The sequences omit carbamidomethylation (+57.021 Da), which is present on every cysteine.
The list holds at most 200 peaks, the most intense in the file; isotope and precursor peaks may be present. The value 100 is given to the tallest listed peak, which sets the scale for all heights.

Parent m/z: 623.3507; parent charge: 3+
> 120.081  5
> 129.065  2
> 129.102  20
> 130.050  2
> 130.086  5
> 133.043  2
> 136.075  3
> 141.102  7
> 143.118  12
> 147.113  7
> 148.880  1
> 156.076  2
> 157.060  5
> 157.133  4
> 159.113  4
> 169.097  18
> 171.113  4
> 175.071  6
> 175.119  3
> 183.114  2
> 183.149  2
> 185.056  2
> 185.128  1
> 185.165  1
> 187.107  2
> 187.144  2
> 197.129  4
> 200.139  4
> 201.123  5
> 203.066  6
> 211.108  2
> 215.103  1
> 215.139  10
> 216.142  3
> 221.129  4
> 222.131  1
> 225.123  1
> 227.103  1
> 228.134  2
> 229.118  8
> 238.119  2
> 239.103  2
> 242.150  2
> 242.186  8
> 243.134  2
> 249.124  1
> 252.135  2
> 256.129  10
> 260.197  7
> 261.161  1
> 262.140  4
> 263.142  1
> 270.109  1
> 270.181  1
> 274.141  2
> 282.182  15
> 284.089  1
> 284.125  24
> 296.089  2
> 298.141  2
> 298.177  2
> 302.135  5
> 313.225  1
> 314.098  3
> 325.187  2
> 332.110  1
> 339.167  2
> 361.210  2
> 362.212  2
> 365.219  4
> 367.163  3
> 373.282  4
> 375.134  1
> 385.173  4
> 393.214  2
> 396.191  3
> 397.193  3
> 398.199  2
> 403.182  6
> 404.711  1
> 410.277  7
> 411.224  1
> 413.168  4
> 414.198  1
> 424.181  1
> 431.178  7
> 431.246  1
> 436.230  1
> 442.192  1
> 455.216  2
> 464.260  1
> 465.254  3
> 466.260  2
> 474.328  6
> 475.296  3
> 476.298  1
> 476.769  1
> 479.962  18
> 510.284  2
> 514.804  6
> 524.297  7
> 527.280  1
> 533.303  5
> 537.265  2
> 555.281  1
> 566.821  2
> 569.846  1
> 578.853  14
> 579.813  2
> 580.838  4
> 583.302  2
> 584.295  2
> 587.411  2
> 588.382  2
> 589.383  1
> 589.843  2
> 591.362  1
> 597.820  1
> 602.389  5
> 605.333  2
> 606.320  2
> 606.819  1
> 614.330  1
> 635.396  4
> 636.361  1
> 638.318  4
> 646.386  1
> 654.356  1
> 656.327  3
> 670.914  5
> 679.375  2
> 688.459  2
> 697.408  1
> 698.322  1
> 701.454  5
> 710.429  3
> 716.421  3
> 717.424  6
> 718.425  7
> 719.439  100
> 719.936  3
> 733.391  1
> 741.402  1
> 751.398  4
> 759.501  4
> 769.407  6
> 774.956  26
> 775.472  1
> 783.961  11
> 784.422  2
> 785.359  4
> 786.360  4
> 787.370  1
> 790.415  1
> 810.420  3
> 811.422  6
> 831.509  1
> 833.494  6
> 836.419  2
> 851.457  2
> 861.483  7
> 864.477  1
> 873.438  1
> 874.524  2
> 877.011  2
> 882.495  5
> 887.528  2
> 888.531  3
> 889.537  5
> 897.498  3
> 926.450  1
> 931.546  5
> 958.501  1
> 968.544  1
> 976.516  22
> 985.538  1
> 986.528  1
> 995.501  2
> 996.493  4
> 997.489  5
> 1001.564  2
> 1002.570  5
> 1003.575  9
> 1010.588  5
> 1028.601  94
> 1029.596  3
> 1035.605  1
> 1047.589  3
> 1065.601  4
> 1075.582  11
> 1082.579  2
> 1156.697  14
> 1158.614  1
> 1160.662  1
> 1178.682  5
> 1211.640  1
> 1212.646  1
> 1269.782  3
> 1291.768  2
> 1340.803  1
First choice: DSVEPAIKPGDATLTLIK - very high, 99%
Molecular formula: C83H142N20O28 | Precursor mass error: +0.0 ppm | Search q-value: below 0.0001 | Protein match: Nuclear transport factor 2 domain-containing protein (KIW84_035797, A0A9D4Y338) | Location: 188-205 | Organism: Pisum sativum | Order taken from the database: none
Fragment ions: y1-H2O at 129.102 | y1-NH3 at 130.086 | int(PA-CO) at 141.102 | y1 at 147.113 | int(AI-CO) at 157.133 | int(SV-CO) at 159.113 | int(PA) at 169.097 | a2 at 175.071 | b2-H2O at 185.056 | int(AI) at 185.128 | int(SV) at 187.107 | y3 2+ at 187.144 | int(TL-H2O) at 197.129 | int(VE-CO) at 201.123 | b2 at 203.066 | int(VE-H2O) at 211.108 | int(TL) at 215.139 | int(TL) M+1 at 216.142 | int(EP) at 227.103 | int(VE) at 229.118 | y2-H2O at 242.186 | y2 at 260.197 | int(PGD) at 270.109 | a3 at 274.141 | int(PAI) at 282.182 | b3-H2O at 284.125 | int(EPA) at 298.141 | b3 at 302.135 | int(AIK) at 313.225 | y3 at 373.282 | a4 at 403.182 | int(PAIK) at 410.277 | int(EPAI) at 411.224 | b4-H2O at 413.168 | b4 at 431.178 | int(PGDAT) at 442.192 | y4 at 474.328 | y10 2+ at 514.804 | b11 2+ at 555.281 | y11-H2O 2+ at 569.846 | y11 2+ at 578.853 | y5 at 587.411 | y12 2+ at 635.396 | y13 2+ at 670.914 | y6 at 688.459 | y14-H2O 2+ at 710.429 | y14 2+ at 719.439 | y14 2+ M+1 at 719.936 | y7 at 759.501 | y15-H2O 2+ at 774.956 | y15 2+ at 783.961 | y16 2+ at 833.494 | y8 at 874.524 | y17 2+ at 877.011 | y9 at 931.546 | b10-H2O at 976.516 | y10-H2O at 1010.588 | y10 at 1028.601 | y10 M+1 at 1029.596 | y11 at 1156.697 | y12 at 1269.782
Likely also present: ELNGIEILVDK [z=2] - b2 at 243.134 | y2 at 262.140 | y3 at 361.210 | b4 at 414.198 | b6 at 656.327 | y6 at 716.421 | b7 at 769.407 | b8 at 882.495

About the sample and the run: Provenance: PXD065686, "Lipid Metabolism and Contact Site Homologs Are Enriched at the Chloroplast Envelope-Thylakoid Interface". Origin (species): Lathyrus oleraceus. The study asks how lipids move from the chloroplast envelope to the thylakoid membrane, testing for direct membrane contacts. Pea chloroplast membranes were split into inner envelope and thylakoid fractions and then separated on continuous sucrose gradients. Serial gradient fractions were profiled by proteomics to find proteins enriched in an intermediate-density membrane population. Conditions of this sample: material: chloroplast membrane fraction; extract: sucrose gradient membrane fraction, in-gel tryptic digest. The proteins were cleaved with trypsin. The data come from Orbitrap Eclipse.